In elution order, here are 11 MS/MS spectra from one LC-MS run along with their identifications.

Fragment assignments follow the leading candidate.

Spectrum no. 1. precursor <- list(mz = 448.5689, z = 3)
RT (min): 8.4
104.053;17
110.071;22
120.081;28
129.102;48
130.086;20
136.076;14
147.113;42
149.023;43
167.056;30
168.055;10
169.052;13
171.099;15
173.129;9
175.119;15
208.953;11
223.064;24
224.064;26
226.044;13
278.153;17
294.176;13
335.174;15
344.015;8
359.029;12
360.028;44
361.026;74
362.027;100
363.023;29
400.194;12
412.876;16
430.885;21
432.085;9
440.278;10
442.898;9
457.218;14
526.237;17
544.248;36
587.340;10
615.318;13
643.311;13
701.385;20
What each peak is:
m/z 110.071: H immonium
m/z 120.081: F immonium
m/z 129.102: y1-H2O+
m/z 130.086: y1-NH3+
m/z 147.113: y1+
m/z 294.176: y4++
m/z 400.194: b3+
m/z 440.278: y3+
m/z 442.898: prec-NH3+++
m/z 457.218: b4+
m/z 526.237: b5-H2O+
m/z 544.248: b5+
m/z 587.340: y4+
m/z 615.318: a6+
m/z 643.311: b6+
m/z 701.385: y5+
Putative IDs:
1) RQDGSVNFHRK: 99%
Calculated monoisotopic mass: 1342.6854 Da | Share of listed intensity explained: 36%

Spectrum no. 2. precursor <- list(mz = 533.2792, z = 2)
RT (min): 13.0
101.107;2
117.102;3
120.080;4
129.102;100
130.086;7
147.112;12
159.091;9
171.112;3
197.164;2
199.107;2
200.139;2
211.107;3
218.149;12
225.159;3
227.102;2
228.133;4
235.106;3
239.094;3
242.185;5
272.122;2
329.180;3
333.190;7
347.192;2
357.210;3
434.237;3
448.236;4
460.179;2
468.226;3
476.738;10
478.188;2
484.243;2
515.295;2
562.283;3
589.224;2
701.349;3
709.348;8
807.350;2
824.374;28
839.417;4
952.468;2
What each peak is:
m/z 101.107: K immonium
m/z 120.080: F immonium
m/z 129.102: y1-H2O+
m/z 130.086: y1-NH3+
m/z 147.112: y1+
m/z 200.139: y2-H2O+
m/z 218.149: y2+
m/z 225.159: b2-NH3+
m/z 242.185: b2+
m/z 329.180: y3-H2O+
m/z 347.192: y3+
m/z 357.210: b3+
m/z 448.236: y4+
m/z 468.226: y8-NH3++
m/z 476.738: y8++
m/z 478.188: internal DFNT
m/z 562.283: y5+
m/z 709.348: y6+
m/z 807.350: y7-NH3+
m/z 824.374: y7+
m/z 952.468: y8+
Putative IDs:
1) LKDFNTEAK: 99%
Calculated monoisotopic mass: 1064.5502 Da | Share of listed intensity explained: 78%

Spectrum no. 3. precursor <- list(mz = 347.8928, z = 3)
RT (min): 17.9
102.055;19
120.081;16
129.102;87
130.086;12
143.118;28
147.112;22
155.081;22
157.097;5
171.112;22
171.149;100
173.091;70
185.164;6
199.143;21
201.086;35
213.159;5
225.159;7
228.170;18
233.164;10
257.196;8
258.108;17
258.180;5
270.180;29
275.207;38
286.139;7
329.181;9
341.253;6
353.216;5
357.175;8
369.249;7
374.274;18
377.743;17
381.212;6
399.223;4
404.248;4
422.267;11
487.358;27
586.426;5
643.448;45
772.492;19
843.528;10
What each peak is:
m/z 102.055: E immonium
m/z 129.102: y1-H2O+
m/z 130.086: y1-NH3+
m/z 143.118: internal VA-CO
m/z 147.112: y1+
m/z 157.097: internal GV
m/z 171.112: internal VA
m/z 171.149: a2+
m/z 173.091: internal AE-CO
m/z 185.164: internal VL-CO
m/z 199.143: b2+
m/z 201.086: internal AE
m/z 213.159: internal VL
m/z 228.170: internal VK
m/z 257.196: y2-H2O+
m/z 258.108: internal AEG
m/z 258.180: y2-NH3+
m/z 270.180: b3+
m/z 275.207: y2+
m/z 286.139: internal EGV
m/z 341.253: internal LVK
m/z 357.175: internal VAEG
m/z 369.249: internal GVLV
m/z 374.274: y3+
m/z 377.743: y7-H2O++
m/z 381.212: b4-H2O+
m/z 399.223: b4+
m/z 422.267: y8++
m/z 487.358: y4+
m/z 586.426: y5+
m/z 643.448: y6+
m/z 772.492: y7+
m/z 843.528: y8+
Putative IDs:
1) VVAEGVLVKK: 99%
Calculated monoisotopic mass: 1040.6594 Da | Share of listed intensity explained: 91%

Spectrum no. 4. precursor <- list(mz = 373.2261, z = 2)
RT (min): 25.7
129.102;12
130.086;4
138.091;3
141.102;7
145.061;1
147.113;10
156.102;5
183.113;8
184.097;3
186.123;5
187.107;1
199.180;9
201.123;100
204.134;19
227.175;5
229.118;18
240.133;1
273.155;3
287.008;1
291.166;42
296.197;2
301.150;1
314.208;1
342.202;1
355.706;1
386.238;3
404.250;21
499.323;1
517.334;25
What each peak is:
m/z 129.102: y1-H2O+
m/z 130.086: y1-NH3+
m/z 145.061: internal SG
m/z 147.113: y1+
m/z 186.123: y2-H2O+
m/z 187.107: y2-NH3+
m/z 199.180: internal LL-CO
m/z 201.123: a2+
m/z 204.134: y2+
m/z 227.175: internal LL
m/z 229.118: b2+
m/z 273.155: y3-H2O+
m/z 291.166: y3+
m/z 314.208: a3+
m/z 342.202: b3+
m/z 386.238: y4-H2O+
m/z 404.250: y4+
m/z 499.323: y5-H2O+
m/z 517.334: y5+
Putative IDs:
1) DLLLSGK: 99%
Calculated monoisotopic mass: 744.4382 Da | Share of listed intensity explained: 90%

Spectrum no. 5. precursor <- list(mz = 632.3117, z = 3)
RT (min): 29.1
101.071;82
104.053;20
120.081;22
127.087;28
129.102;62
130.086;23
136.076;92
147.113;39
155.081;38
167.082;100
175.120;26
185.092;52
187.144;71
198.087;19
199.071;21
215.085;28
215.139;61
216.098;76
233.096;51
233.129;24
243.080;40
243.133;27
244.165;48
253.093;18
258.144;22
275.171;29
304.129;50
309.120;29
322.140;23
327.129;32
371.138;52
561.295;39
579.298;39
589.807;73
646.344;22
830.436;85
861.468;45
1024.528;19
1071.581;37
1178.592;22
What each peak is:
m/z 101.071: Q immonium
m/z 104.053: M immonium
m/z 129.102: y1-H2O+
m/z 130.086: y1-NH3+
m/z 136.076: Y immonium
m/z 147.113: y1+
m/z 233.096: a2+
m/z 243.080: b2-H2O+
m/z 258.144: y2-NH3+
m/z 275.171: y2+
m/z 371.138: b3-H2O+
m/z 561.295: y9++
m/z 589.807: y10++
m/z 646.344: y11++
m/z 861.468: y7+
m/z 1024.528: y8+
Putative IDs:
1) EMQSQLGPYTDELKQK: 90%
Calculated monoisotopic mass: 1893.9142 Da | Share of listed intensity explained: 42%

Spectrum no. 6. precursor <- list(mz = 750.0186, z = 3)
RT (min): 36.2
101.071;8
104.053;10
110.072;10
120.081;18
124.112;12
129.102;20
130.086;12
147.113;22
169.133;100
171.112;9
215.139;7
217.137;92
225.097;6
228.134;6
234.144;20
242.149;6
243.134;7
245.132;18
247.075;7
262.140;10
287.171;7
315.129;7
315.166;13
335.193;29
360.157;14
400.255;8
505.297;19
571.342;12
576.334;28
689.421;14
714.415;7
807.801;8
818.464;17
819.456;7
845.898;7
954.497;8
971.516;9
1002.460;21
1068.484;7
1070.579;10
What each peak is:
m/z 101.071: Q immonium
m/z 104.053: M immonium
m/z 110.072: H immonium
m/z 129.102: y1-H2O+
m/z 130.086: y1-NH3+
m/z 147.113: y1+
m/z 171.112: internal GL
m/z 215.139: internal LT
m/z 217.137: a2+
m/z 225.097: internal SH
m/z 234.144: y2+
m/z 242.149: internal IAG
m/z 243.134: internal EI
m/z 245.132: b2+
m/z 247.075: internal MD
m/z 315.129: internal DAQ
m/z 335.193: y3+
m/z 360.157: b3+
m/z 505.297: y5+
m/z 576.334: y6+
m/z 689.421: y7+
m/z 818.464: y8+
m/z 1002.460: y18++
Putative IDs:
1) IMDAQMSHNC[+57.0215]EIEIAGLTSK: 90%
Calculated monoisotopic mass: 2247.0334 Da | Share of listed intensity explained: 62%

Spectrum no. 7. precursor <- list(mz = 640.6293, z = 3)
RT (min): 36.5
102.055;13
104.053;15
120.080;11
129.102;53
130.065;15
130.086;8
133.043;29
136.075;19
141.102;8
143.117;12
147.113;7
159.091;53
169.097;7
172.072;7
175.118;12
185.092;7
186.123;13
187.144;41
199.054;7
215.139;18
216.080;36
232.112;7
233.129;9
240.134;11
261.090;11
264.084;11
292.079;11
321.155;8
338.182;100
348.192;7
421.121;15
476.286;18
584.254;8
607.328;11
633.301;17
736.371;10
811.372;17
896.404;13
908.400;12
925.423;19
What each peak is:
m/z 102.055: E immonium
m/z 104.053: M immonium
m/z 133.043: C(cam) immonium
m/z 136.075: Y immonium
m/z 175.118: y1+
m/z 321.155: y2-NH3+
m/z 338.182: y2+
m/z 348.192: internal AYL
m/z 421.121: internal MEC[+57.0215]
m/z 476.286: b4+
m/z 584.254: y4+
m/z 607.328: b5+
m/z 736.371: b6+
m/z 811.372: y7+
m/z 896.404: b7+
m/z 908.400: y8-NH3+
m/z 925.423: y8+
Putative IDs:
1) KAYLMEC[+57.0215]VNGIGMDYR: 99%
Calculated monoisotopic mass: 1918.8740 Da | Share of listed intensity explained: 46%

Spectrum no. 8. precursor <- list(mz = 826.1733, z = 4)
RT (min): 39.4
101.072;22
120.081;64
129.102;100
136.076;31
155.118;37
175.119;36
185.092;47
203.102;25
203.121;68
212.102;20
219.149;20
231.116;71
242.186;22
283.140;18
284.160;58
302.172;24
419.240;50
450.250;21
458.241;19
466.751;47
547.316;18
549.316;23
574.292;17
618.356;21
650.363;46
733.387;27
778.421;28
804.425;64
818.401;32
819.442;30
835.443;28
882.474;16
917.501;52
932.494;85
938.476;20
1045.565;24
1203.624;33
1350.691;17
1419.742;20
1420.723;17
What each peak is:
m/z 101.072: Q immonium
m/z 120.081: F immonium
m/z 136.076: Y immonium
m/z 175.119: y1+
m/z 185.092: internal SP
m/z 203.121: a2+
m/z 212.102: internal NP
m/z 231.116: b2+
m/z 242.186: internal IK
m/z 283.140: internal PGQ
m/z 450.250: y3+
m/z 458.241: y8-NH3++
m/z 466.751: y8++
m/z 549.316: y4+
m/z 650.363: y5+
m/z 778.421: y6+
m/z 819.442: b7+
m/z 835.443: y7+
m/z 932.494: y8+
m/z 1419.742: y12+
Putative IDs:
1) VMIKPYSPM[+15.9949]TFVQTDKPIYNPGQTVQFR: 90%
Calculated monoisotopic mass: 3300.6675 Da | Share of listed intensity explained: 53%

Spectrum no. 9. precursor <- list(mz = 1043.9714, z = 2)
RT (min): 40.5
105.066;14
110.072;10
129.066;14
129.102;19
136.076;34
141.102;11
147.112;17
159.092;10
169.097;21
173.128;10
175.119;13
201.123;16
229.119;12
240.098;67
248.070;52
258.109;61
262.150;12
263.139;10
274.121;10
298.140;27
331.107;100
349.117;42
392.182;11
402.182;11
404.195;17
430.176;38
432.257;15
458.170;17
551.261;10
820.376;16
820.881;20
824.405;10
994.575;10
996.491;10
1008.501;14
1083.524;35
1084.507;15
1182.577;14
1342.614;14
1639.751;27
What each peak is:
m/z 141.102: internal PA-CO
m/z 169.097: internal PA
m/z 173.128: internal TV-CO
m/z 175.119: y1+
m/z 201.123: internal TV
m/z 248.070: b2+
m/z 262.150: y2+
m/z 298.140: internal PAE
m/z 331.107: b3-H2O+
m/z 349.117: b3+
m/z 430.176: b4-H2O+
m/z 432.257: y4+
m/z 458.170: internal PAEC[+57.0215]
m/z 820.376: y15++
m/z 820.881: y15++ M+1
m/z 824.405: y7+
m/z 996.491: y9+
m/z 1083.524: y10+
m/z 1182.577: y11+
m/z 1342.614: y12+
m/z 1639.751: y15+
Putative IDs:
1) SC[+57.0215]TVPAEC[+57.0215]VSTAMNFGISR: 99%
Calculated monoisotopic mass: 2085.9282 Da | Share of listed intensity explained: 59%

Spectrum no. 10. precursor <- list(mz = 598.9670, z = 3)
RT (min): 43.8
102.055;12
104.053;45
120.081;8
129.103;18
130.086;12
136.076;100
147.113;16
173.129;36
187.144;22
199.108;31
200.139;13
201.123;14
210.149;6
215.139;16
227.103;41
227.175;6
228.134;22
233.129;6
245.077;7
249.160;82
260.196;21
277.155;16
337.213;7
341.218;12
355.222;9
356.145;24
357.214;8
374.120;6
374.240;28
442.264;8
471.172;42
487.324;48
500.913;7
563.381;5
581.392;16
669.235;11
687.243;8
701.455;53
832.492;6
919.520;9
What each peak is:
m/z 102.055: E immonium
m/z 104.053: M immonium
m/z 129.103: y1-H2O+
m/z 130.086: y1-NH3+
m/z 136.076: Y immonium
m/z 147.113: y1+
m/z 187.144: internal TI-CO
m/z 199.108: internal PE-CO
m/z 200.139: internal LN-CO
m/z 215.139: internal TI
m/z 227.103: internal PE
m/z 227.175: internal IL
m/z 228.134: internal LN
m/z 245.077: internal ED
m/z 249.160: a2+
m/z 260.196: y2+
m/z 277.155: b2+
m/z 341.218: internal ILN
m/z 356.145: internal PEE
m/z 357.214: y3-NH3+
m/z 374.120: internal EED
m/z 374.240: y3+
m/z 442.264: internal TILN
m/z 471.172: internal PEED
m/z 487.324: y4+
m/z 687.243: internal PEEDES
m/z 701.455: y6+
m/z 832.492: y7+
m/z 919.520: y8+
Putative IDs:
1) LYPEEDESMTILNIK: 99%
Calculated monoisotopic mass: 1793.8757 Da | Share of listed intensity explained: 85%

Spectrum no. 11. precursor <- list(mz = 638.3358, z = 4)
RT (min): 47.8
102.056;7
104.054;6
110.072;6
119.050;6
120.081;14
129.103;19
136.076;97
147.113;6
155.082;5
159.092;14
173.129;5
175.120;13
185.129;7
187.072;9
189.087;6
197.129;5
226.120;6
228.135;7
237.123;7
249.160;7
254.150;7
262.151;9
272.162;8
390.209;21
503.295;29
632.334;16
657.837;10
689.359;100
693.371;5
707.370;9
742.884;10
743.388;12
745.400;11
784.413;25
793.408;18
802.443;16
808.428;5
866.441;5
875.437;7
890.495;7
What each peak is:
m/z 102.056: E immonium
m/z 136.076: Y immonium
m/z 175.120: y1+
m/z 187.072: internal GE
m/z 228.135: b2+
m/z 254.150: internal TVA-H2O
m/z 262.151: y2+
m/z 272.162: internal TVA
m/z 390.209: y3+
m/z 503.295: y4+
m/z 632.334: y5+
m/z 657.837: b11++
m/z 689.359: y6+
m/z 707.370: b12++
m/z 742.884: b13++
m/z 743.388: b13++ M+1
m/z 784.413: b14-H2O++
m/z 793.408: b14++
m/z 802.443: y7+
m/z 866.441: b15-NH3++
Putative IDs:
1) LNKDTEEIRNTVATYLGEIQSR: 99%
Calculated monoisotopic mass: 2549.3085 Da | Share of listed intensity explained: 73%

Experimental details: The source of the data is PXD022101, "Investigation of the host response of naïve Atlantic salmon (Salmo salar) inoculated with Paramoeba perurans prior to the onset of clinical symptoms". The analysed material came from Salmo salar. Digestion: trypsin. Mass spectrometer: Q Exactive. Fragmentation method: HCD.